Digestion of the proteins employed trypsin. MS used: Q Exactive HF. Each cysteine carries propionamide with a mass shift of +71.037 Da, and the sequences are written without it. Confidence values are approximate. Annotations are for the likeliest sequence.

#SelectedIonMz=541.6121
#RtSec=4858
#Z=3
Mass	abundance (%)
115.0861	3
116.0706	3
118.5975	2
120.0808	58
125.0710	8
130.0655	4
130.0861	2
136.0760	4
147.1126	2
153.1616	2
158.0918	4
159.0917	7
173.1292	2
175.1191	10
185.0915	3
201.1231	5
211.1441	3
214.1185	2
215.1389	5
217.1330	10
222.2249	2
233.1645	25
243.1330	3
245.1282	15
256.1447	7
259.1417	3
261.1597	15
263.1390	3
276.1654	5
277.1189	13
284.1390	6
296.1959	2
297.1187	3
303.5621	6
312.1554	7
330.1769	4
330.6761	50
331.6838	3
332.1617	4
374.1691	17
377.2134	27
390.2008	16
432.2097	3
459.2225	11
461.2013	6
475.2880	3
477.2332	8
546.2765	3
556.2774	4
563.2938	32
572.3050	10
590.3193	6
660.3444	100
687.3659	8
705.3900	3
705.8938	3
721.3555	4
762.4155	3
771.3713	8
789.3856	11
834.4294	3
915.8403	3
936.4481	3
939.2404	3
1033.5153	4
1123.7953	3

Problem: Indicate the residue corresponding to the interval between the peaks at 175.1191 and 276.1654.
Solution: The gap comes to 101.0463. The residue that fits is threonine (T), residue mass 101.0477.

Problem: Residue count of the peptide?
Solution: It contains 13 residues.

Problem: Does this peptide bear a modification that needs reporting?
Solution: Modifications to report: none.

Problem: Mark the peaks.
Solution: 175.1191 = y1 +R, 276.1654 = y2 +T, 377.2134 = y3 +T, 563.2938 = y4 +W, 660.3444 = y5 +P, 330.6761 = y5^2+, 789.3856 = y6 +E, 936.4481 = y7 +F, 1033.5153 = y8 +P, 261.1597 = b2 +LF, 390.2008 = b3 +E, 590.3193 = b5 +IS, 687.3659 = b6 +P, 834.4294 = b7 +F, 158.0918 = y1-17, 259.1417 = y2-17, 771.3713 = y6-18, 572.3050 = b5-18, 233.1645 = a2, 173.1292 = int(IS-28), 185.0915 = int(SP), 201.1231 = int(IS), 215.1389 = int(EI-28), 217.1330 = int(PF-28), 243.1330 = int(EI), 245.1282 = int(PF), 256.1447 = int(PW-28), 277.1189 = int(FE), 284.1390 = int(PW), 332.1617 = int(SPF), 374.1691 = int(PFE), 461.2013 = int(SPFE), 477.2332 = int(FEIS), 120.0808 = imm F, 159.0917 = imm W

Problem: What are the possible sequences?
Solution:
1) LFEISPFEPWTTR	good, 95%

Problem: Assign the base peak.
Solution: The signal at m/z 660.3444 is annotated y5: the last 5 residues (PWTTR), charge 1+.

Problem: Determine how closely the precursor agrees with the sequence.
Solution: The theoretical m/z is 541.6120, which gives an error of +0.3 ppm.

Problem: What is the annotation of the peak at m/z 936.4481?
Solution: m/z 936.4481 corresponds to y7, i.e. the last 7 residues (FEPWTTR), charge 1+.

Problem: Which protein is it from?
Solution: NADH dehydrogenase [ubiquinone] 1 alpha subcomplex subunit 9, mitochondrial (NDUFA9, P34943), residues 304 to 316.